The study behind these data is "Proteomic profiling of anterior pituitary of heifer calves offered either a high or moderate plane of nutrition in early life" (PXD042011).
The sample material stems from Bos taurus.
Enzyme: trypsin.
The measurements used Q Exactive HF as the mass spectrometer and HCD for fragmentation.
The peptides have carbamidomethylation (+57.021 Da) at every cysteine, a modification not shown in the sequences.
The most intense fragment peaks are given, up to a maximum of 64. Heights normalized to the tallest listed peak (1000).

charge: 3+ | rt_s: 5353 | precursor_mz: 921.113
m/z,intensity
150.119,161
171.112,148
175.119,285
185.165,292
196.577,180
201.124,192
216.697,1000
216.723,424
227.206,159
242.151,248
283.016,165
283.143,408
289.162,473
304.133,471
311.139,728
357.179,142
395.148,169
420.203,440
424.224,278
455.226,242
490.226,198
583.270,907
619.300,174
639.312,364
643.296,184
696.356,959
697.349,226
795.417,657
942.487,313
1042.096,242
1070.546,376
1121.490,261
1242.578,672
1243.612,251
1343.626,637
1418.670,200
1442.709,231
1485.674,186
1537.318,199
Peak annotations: 175.12 [y1+ +R], 289.16 [y3+ +GG], 420.20 [y4+ +M], 583.27 [y5+ +Y], 696.36 [y6+ +L], 795.42 [y7+ +V], 942.49 [y8+ +F], 1070.55 [y9+ +Q], 1242.58 [y11+ +GD], 1343.63 [y12+ +T], 1442.71 [y13+ +V], 311.14 [b2+ +FY], 424.22 [b3+ +L], 639.31 [b5+ +QS], 283.14 [a2+], 201.12 [int VT], 242.15 [int LQ], 455.23 [int PTAGQ], 490.23 [int DQFV]
Potential peptides:
1. FYLQSPEPTAGQVTGDQFVLYMGGR (firm)
Mods: none; Calculated monoisotopic mass: 2760.3218 Da; Matched intensity: 62%; Bond coverage: 14 of 24; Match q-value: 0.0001; From protein: Laminin subunit alpha-5 (LAMA5, A0A3Q1MA79); Taxon: Bos taurus; Neutral mass: 2760.317 Da